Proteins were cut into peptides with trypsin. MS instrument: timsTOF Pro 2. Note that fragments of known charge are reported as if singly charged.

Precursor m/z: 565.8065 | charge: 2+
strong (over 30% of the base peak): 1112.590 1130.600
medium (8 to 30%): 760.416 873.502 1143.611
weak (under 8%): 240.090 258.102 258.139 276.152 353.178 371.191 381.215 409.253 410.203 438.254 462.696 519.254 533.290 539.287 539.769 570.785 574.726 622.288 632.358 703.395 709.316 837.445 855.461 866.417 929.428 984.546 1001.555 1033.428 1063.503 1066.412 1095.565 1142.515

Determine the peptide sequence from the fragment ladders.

The 2+ precursor ion, m/z 565.8065, has neutral mass 1129.598 Da.

The y-ion series, read from the C-terminus, with a start of 19.018 (water plus a proton):
y2 276.152: +257.134 = tentatively A + W, or E + K, or R + T, order unknown
y4 533.290: +257.138 = tentatively E + K, or R + T, order unknown
y5 632.358: +99.068 = V
y6 703.395: +71.037 = A
y7 760.416: +57.021 = G
y8 873.502: +113.086 = L/I
y9 1001.555: +128.053 = Q
The whole peptide (MH+) lies 129.05 above the last y ion, matching E

b fragments, read from the N-terminus, starting with one proton (1.007):
b 371.191: +370.184 = a gap (residues unknown)
b 855.461: +484.270 = a gap (residues unknown)
From the last b ion up to MH+ less water: 257.13 = tentatively A + W, or E + K, or R + T, order unknown

Partial sequence: EQLGAV[gap 257.138][gap 257.134]. Mass does not tell L from I, so L stands for either.

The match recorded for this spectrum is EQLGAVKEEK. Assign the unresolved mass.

257.138: KE, 257.138 by calculation
257.134: EK, 257.138 by calculation
The peptide's calculated mass is 1129.598 Da.

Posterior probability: 99%
What each peak is: y2 276.152, b3-H2O 353.178, b3 371.191, b4-H2O 410.203, y4 533.290, y5 632.358, y6 703.395, y7 760.416, b8-H2O 837.445, b8 855.461, y8 873.502, y9 1001.555, precursor 1130.600